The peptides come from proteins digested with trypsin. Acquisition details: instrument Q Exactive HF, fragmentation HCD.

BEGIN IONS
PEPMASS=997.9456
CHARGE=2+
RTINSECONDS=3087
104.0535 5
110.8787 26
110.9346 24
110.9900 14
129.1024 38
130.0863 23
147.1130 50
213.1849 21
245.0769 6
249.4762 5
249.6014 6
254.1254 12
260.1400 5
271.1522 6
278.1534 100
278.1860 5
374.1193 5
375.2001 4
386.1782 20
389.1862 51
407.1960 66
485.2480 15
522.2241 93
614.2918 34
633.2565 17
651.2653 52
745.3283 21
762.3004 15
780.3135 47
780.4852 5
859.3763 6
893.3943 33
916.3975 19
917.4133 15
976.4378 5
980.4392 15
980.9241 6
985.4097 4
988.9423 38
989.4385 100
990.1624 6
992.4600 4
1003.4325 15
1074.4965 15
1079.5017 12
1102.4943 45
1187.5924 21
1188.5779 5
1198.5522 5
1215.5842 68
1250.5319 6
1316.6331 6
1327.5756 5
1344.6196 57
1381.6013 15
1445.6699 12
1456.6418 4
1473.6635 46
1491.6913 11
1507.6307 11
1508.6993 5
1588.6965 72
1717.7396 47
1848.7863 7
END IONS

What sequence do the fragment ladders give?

Precursor: m/z 997.9456; charge: 2+; neutral mass: 1993.877 Da.

We read the y series from the C-terminus, starting from water plus a proton (19.018):
y1 147.1130: +128.0952 = K
y2 278.1534: +131.0404 = M
y3 407.1960: +129.0426 = E
y4 522.2241: +115.0281 = maybe D
y5 651.2653: +129.0412 = E
y6 780.3135: +129.0482 = E
y7 893.3943: +113.0808 = L/I
y8 992.4600: +99.0657 = V
y9 1079.5017: +87.0417 = S
y ion 1381.6013: +302.0996 = a gap, not read here
Step from the final y ion to the whole peptide (MH+): 613.28 = a gap, not read here

From a start of one proton (1.007), the b ions read from the N-terminal end:
b2 271.1522: +270.1449 = a gap that could be N + R
b3 386.1782: +115.0260 = D
b4 485.2480: +99.0698 = V
b5 614.2918: +129.0438 = E
b6 745.3283: +131.0365 = M
b8 916.3975: +171.0692 = a gap that could be G + N
b9 1003.4325: +87.0350 = S
b10 1102.4943: +99.0618 = V
b11 1215.5842: +113.0899 = L/I
b12 1344.6196: +129.0354 = E
b13 1473.6635: +129.0439 = E
b14 1588.6965: +115.0330 = maybe D
b15 1717.7396: +129.0431 = E
b16 1848.7863: +131.0467 = M
Last b ion to MH+ minus water: 128.09 = K

From these steps alone: [270.1449]DVEM[171.0692]SVLEE[115.0330]EMK. Read L as L or I.

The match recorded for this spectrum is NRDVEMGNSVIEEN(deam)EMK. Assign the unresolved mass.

270.1449 = NR (calculated 270.144)
171.0692 = GN (calculated 171.064)
115.0330 = N(deam) (calculated 115.027)
The whole peptide comes to 1993.872 Da, against 1993.877 measured.

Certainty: 0.99
Marked peaks: 147.11 (y(1)+) | 278.15 (y(2)+) | 407.20 (y(3)+) | 522.22 (y(4)+) | 651.27 (y(5)+) | 780.31 (y(6)+) | 893.39 (y(7)+) | 992.46 (y(8)+) | 1079.50 (y(9)+) | 1381.60 (y(12)+) | 271.15 (b(2)+) | 386.18 (b(3)+) | 485.25 (b(4)+) | 614.29 (b(5)+) | 745.33 (b(6)+) | 916.40 (b(8)+) | 1003.43 (b(9)+) | 1102.49 (b(10)+) | 1215.58 (b(11)+) | 1344.62 (b(12)+) | 1473.66 (b(13)+) | 1588.70 (b(14)+) | 1717.74 (b(15)+) | 859.38 (b(15)++) | 1848.79 (b(16)+) | 129.10 (y(1)-H2O+) | 130.09 (y(1)-NH3+) | 389.19 (y(3)-H2O+) | 633.26 (y(5)-H2O+) | 762.30 (y(6)-H2O+) | 254.13 (b(2)-NH3+) | 985.41 (b(9)-H2O+) | 1198.55 (b(11)-NH3+) | 1456.64 (b(13)-NH3+) | 1074.50 (a(10)+) | 1187.59 (a(11)+) | 1316.63 (a(12)+) | 1445.67 (a(13)+) | 988.94 (precursor-H2O++) | 989.44 (precursor-NH3++) | 245.08 (EN(deam) internal) | 374.12 (EEN(deam) internal) | 104.05 (imm(M))